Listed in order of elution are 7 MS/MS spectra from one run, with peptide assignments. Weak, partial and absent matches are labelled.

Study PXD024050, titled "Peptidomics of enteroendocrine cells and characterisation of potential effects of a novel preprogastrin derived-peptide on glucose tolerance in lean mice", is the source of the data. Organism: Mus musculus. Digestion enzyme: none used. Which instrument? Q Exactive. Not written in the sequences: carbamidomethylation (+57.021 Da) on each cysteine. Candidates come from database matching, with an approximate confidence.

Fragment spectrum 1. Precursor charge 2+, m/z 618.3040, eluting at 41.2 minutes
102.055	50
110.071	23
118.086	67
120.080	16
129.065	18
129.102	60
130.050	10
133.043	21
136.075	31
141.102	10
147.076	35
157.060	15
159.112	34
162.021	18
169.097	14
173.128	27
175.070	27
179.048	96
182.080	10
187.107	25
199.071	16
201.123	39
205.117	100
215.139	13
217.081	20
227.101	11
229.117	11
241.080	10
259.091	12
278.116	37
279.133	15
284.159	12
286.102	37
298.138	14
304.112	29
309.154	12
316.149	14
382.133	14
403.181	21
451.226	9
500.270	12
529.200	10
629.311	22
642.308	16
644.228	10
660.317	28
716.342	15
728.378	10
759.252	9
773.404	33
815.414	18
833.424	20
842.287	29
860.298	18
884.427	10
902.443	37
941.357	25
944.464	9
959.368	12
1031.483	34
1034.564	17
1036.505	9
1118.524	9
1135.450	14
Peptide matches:
  SSEVKEIEESV, 99%
Peak identities:
y2: 205.117
y1: 118.086
imm E: 102.055
b3-H2O: 286.102
b8: 902.443
a2: 147.076
b9: 1031.483
b7: 773.404
b3: 304.112
b6: 660.317
b2: 175.070
y2-H2O: 187.107
b4: 403.181
y7: 833.424
y7-H2O: 815.414
b6-H2O: 642.308
b2-H2O: 157.060
y3-H2O: 316.149
internal KEIE: 500.270
b8-H2O: 884.427
b10: 1118.524

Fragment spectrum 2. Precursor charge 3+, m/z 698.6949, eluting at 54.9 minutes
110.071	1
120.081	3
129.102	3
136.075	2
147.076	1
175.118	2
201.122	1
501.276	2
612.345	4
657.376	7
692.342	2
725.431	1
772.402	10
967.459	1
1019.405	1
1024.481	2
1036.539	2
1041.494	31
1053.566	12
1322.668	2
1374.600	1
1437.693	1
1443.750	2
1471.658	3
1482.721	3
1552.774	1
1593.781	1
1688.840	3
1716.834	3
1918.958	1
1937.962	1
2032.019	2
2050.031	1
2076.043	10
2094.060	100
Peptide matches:
  RVLQDLVNDGPDDRPAGTR, 90%
Peak identities:
p: 2094.060
y10: 1041.494
b9: 1053.566
y7: 772.402
y6: 657.376
b5: 612.345
b2-NH3^2: 120.081
y14: 1482.721
b12: 1322.668
y5: 501.276
y10-NH3: 1024.481
b9-NH3: 1036.539
y1: 175.118
b13: 1437.693
y9-NH3: 967.459
b14: 1593.781
y18: 1937.962
b6: 725.431

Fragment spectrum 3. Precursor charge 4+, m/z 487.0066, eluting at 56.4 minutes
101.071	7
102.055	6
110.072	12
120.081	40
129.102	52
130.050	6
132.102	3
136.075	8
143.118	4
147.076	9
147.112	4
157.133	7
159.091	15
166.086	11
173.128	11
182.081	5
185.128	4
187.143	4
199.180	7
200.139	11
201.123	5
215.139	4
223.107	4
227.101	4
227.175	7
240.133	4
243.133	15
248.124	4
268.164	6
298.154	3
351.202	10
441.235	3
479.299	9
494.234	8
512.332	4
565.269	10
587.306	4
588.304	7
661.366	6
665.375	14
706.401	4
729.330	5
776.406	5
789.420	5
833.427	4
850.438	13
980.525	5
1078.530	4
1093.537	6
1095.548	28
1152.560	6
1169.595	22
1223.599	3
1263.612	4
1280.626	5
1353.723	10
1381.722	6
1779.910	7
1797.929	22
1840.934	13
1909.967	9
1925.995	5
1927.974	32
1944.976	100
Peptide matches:
  NIRKPNEGADGQWKKGF, 99%
Peak identities:
imm F: 120.081
b10: 1095.548
imm W: 159.091
y5: 665.375
y15-H2O^2: 850.438
a2: 200.139
y1: 166.086
y3: 351.202
y4: 479.299
imm Q: 101.071
b16: 1779.910
b11: 1152.560
y10: 1093.537
imm E: 102.055
b12: 1280.626
b9: 980.525
y6-NH3: 776.406
y2: 223.107
b4: 512.332
b12-NH3: 1263.612
b10-NH3: 1078.530
y7-NH3: 833.427
b6-NH3: 706.401

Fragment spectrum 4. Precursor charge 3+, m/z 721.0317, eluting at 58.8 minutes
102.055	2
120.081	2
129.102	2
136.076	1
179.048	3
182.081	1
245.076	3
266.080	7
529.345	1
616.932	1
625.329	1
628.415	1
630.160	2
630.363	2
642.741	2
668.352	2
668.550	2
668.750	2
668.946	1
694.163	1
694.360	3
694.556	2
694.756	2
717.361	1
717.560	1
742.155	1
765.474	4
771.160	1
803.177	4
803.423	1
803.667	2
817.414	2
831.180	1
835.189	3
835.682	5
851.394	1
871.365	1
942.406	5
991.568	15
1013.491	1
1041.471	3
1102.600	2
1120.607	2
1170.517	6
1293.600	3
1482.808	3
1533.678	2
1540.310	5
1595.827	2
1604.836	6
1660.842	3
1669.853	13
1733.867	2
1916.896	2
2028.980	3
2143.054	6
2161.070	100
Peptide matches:
  (ac)-AQERPSCAVEPEHVQRLL, 90%
Peak identities:
p: 2161.070
y8: 991.568
b10: 1170.517
b8: 942.406
y6: 765.474
b9: 1041.471
imm E: 102.055
y9: 1120.607
b13: 1533.678
y9-H2O: 1102.600
b16: 1916.896
y5: 628.415
y12-NH3^2: 717.361
y4: 529.345
b7: 871.365

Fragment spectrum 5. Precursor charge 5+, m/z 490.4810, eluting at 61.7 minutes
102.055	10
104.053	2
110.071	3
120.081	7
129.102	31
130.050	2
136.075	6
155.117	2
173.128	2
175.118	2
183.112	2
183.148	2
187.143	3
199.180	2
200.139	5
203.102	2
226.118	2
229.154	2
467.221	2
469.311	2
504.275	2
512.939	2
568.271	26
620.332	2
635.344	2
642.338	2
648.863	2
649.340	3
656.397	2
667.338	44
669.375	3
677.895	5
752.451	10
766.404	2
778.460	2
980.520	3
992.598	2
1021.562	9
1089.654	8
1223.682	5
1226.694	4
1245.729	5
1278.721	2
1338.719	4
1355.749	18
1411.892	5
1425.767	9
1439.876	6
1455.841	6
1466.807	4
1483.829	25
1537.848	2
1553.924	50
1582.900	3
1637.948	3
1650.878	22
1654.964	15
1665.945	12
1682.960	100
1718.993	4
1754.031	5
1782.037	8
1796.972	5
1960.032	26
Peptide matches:
  AKKGGEKKKGRSAINEVVTREY, 90%
Peak identities:
b16: 1682.960
b15: 1553.924
y5: 667.338
y4: 568.271
a16: 1654.964
b16-NH3: 1665.945
imm E: 102.055
b17: 1782.037
b14: 1439.876
imm Y: 136.075
b2: 200.139
a17: 1754.031
y6: 766.404
y3: 467.221
b2-NH3: 183.112

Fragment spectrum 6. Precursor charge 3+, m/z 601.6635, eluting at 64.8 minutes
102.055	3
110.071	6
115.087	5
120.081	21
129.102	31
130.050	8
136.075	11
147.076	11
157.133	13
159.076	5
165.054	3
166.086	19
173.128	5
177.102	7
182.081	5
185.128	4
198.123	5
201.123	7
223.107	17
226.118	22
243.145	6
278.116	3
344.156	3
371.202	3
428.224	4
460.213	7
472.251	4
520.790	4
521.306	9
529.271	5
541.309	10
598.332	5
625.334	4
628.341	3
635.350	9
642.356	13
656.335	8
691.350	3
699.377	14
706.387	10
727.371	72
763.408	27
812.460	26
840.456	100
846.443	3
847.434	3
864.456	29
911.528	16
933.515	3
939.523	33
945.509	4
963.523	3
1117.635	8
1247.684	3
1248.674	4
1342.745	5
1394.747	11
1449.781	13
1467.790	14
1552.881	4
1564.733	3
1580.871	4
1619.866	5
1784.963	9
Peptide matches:
  (ac)-SSSRPVALVTGANKGIGF, 99%
Peak identities:
b8: 840.456
b7: 727.371
b9: 939.523
y9: 864.456
y8: 763.408
a8: 812.460
imm F: 120.081
y1: 166.086
y2: 223.107
a9: 911.528
a7: 699.377
b15: 1467.790
internal AL-CO: 157.133
b15-H2O: 1449.781
y7: 706.387
y6: 635.350
y5: 521.306
b6: 656.335
b1: 130.050
internal VT: 201.123
b4: 460.213
internal NK: 243.145
internal TG: 159.076
internal VT-CO: 173.128
internal AL: 185.128
b10^2: 520.790
a16: 1552.881
b16: 1580.871
internal SSRP: 428.224
y10-H2O: 945.509
y10: 963.523
a1: 102.055
a6: 628.341
y9-H2O: 846.443
internal GANK: 371.202
internal TGAN: 344.156
y9-NH3: 847.434

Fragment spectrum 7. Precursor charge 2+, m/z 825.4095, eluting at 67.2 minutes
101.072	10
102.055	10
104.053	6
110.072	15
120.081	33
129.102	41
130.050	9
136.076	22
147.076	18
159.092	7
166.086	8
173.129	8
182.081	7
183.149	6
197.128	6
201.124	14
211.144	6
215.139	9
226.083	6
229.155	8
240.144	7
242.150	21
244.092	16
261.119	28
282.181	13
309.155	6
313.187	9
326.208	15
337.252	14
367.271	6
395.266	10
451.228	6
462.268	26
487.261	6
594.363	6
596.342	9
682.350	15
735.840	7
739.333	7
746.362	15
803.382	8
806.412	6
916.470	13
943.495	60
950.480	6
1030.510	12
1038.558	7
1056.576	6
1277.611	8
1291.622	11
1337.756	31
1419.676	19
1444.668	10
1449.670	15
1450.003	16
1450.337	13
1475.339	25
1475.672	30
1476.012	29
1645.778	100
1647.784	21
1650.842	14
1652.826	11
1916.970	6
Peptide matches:
  SLSQALEDVSRGGSPF, 45%
  other, 55%
Peak identities:
imm F: 120.081
y14: 1449.670
b2: 201.124
b10: 1030.510
imm E: 102.055
imm Q: 101.072
a2: 173.129
y1: 166.086
b5: 487.261
y8: 806.412